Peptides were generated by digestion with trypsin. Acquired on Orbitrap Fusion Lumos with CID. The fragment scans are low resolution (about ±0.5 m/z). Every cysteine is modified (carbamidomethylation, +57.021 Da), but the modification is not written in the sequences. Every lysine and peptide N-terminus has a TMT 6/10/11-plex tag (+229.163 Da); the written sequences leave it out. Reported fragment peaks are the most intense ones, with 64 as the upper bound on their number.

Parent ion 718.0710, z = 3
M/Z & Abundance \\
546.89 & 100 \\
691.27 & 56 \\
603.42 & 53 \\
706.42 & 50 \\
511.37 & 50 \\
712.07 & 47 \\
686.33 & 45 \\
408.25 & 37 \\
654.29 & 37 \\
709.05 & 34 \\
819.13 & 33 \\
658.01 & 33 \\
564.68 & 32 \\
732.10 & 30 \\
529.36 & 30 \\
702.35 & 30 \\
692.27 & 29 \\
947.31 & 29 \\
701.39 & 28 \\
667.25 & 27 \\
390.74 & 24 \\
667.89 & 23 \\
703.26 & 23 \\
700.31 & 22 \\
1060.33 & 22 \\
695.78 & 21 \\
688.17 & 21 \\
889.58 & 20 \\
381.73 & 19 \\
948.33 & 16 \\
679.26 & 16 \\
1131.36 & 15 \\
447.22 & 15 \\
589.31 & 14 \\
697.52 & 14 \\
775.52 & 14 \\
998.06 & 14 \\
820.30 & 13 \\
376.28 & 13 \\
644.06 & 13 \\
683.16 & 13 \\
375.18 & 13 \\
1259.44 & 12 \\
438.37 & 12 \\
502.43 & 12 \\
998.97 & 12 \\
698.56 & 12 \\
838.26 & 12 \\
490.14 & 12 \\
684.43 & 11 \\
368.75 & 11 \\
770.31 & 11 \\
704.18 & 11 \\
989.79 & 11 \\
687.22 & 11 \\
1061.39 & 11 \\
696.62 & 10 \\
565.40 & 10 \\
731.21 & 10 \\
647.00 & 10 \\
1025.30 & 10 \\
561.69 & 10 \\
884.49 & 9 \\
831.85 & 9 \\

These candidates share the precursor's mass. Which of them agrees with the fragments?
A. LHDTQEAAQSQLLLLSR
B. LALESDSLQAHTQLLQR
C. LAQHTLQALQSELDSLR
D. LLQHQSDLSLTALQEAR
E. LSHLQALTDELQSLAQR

LAQHTLQALQSELDSLR, option C. b and y ions matched: 6 for A, 3 for B, 20 for C, 5 for D and 5 for E.

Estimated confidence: firm
Fragment matches: 375.18 y3 | 390.74 b5++ | 447.22 b6++ | 490.14 y4 | 511.37 b7++ | 546.89 b8++ | 603.42 b9++ | 667.25 b10++ | 679.26 b4 | 712.07 parent-H2O+++ | 732.10 y6 | 775.52 b12++ | 819.13 y7 | 820.30 y7 M+1 | 831.85 b13++ | 889.58 b14++ | 947.31 y8 | 948.33 y8 M+1 | 989.79 b16++ | 1060.33 y9 | 1061.39 y9 M+1 | 1131.36 y10 | 1259.44 y11